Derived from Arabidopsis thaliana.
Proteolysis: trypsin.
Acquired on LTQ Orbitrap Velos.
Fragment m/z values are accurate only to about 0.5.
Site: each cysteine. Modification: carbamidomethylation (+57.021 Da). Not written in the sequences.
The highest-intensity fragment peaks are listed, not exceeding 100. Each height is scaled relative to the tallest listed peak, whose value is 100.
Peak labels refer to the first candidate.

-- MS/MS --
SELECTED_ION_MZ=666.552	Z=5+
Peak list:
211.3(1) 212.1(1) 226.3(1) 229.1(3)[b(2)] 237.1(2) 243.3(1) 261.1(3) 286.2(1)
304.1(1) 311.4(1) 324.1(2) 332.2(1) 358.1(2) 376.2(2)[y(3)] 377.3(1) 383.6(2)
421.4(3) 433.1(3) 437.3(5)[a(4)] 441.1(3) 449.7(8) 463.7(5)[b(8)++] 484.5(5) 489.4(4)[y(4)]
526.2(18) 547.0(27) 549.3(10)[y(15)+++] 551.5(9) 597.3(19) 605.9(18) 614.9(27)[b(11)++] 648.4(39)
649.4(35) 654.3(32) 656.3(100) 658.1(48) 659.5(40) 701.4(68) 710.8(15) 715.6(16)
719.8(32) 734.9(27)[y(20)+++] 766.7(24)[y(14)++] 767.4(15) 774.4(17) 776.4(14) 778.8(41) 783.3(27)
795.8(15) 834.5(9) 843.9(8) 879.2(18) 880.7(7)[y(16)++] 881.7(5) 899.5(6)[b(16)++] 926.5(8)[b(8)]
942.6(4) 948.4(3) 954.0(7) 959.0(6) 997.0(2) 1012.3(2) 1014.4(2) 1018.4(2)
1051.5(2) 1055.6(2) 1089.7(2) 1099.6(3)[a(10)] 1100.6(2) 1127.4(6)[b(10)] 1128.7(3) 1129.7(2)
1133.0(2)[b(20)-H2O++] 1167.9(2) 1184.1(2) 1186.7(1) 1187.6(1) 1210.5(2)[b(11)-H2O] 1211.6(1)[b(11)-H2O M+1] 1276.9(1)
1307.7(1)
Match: (fo)-SIVHPSYNSNTLNNDIMLIKLKSAASLNSR
Est. probability: 15%
Runners-up: SIVHPS(fo)YNSNTLNNDIMLIKLKSAASLNSR [10%]; S(fo)IVHPSYNSNTLNNDIMLIKLKSAASLNSR [5%]
Positional isomers that this scan does not fully resolve.